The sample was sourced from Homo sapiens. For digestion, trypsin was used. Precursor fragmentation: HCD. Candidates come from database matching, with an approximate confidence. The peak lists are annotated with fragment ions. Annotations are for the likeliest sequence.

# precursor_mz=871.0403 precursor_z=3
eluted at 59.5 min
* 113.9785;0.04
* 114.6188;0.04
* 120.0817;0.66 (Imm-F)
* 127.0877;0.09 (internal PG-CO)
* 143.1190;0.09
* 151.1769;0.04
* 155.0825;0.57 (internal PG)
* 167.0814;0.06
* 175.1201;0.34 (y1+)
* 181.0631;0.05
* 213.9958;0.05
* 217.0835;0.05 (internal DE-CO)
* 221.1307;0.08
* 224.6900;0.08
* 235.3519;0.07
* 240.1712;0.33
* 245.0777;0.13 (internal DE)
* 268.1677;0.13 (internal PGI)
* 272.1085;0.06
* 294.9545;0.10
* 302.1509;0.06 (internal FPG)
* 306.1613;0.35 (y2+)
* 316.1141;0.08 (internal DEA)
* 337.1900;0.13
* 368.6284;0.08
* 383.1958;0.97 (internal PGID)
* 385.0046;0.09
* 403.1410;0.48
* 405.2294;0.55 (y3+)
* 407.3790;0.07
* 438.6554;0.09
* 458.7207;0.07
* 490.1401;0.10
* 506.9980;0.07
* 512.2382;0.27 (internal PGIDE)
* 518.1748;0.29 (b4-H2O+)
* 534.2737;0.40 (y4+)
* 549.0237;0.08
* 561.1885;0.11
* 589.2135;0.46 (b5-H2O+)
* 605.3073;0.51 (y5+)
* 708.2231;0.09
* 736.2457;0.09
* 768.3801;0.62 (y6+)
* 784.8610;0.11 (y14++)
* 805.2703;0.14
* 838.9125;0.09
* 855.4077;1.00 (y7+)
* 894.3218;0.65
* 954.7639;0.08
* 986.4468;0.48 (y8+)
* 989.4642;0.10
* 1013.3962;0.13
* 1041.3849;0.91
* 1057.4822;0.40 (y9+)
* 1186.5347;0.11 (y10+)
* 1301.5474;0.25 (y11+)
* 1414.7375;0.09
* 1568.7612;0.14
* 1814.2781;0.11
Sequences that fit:
- M[Oxidation]MQEAMSAFPGIDEAMSYAEVMR 65%
- MM[Oxidation]QEAMSAFPGIDEAMSYAEVMR 30%
Protein match: ATPase GET3 (GET3, O43681)
Observed mass: 2610.099 Da